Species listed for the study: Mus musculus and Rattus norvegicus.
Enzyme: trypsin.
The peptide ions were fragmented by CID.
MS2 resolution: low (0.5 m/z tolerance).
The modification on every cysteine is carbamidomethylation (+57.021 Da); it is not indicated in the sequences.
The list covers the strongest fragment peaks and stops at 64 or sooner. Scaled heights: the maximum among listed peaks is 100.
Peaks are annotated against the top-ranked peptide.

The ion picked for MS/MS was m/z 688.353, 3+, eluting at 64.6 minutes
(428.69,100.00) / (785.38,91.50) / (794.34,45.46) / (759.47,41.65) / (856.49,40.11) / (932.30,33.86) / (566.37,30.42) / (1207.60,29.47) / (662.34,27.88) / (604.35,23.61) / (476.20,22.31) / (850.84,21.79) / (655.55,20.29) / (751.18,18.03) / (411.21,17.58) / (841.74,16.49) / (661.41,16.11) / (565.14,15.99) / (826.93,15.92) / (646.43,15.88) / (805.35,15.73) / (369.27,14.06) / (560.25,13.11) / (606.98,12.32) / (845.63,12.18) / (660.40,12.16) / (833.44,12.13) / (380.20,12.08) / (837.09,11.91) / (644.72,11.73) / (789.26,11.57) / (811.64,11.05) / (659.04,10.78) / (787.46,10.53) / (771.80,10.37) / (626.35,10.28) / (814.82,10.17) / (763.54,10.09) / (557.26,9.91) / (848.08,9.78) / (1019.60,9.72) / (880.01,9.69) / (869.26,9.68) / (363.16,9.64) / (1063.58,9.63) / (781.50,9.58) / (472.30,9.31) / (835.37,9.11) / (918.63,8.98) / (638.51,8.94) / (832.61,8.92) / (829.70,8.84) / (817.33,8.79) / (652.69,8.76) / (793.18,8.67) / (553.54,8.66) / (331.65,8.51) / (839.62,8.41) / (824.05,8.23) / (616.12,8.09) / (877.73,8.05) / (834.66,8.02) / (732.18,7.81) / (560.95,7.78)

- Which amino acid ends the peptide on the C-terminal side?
  Arginine, i.e. R.

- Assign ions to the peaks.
  369.27: y3 +PPR | 565.14: y5 +PV | 662.34: y6 +P | 759.47: y7 +P | 856.49: y8 +P | 428.69: y8²⁺ | 472.30: y9²⁺ +S | 566.37: y11²⁺ +MG | 616.12: y12²⁺ +V | 794.34: y15²⁺ +PEM | 850.84: y16²⁺ +L | 363.16: b3 +FSQ | 476.20: b4 +L | 833.44: b7 +PEM | 932.30: b8 +V | 1063.58: b9 +M | 560.95: b10²⁺ +G | 1207.60: b11 +S | 604.35: b11²⁺ | 652.69: b12²⁺ +P | 848.08: b16²⁺ | 785.38: y15-H2O²⁺

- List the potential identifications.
  FSQLPEMVMGSPPPPVPPR, probability 99%

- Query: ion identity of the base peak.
  m/z 428.69 is assigned as y8²⁺, that is, the last 8 residues (PPPPVPPR), charge 2+.

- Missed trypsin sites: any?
  No, none.

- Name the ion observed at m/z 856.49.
  m/z 856.49 represents y8, namely the last 8 residues (PPPPVPPR), charge 1+.

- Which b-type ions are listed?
  b3, b4, b7, b8, b9, b10, b11, b12 and b16.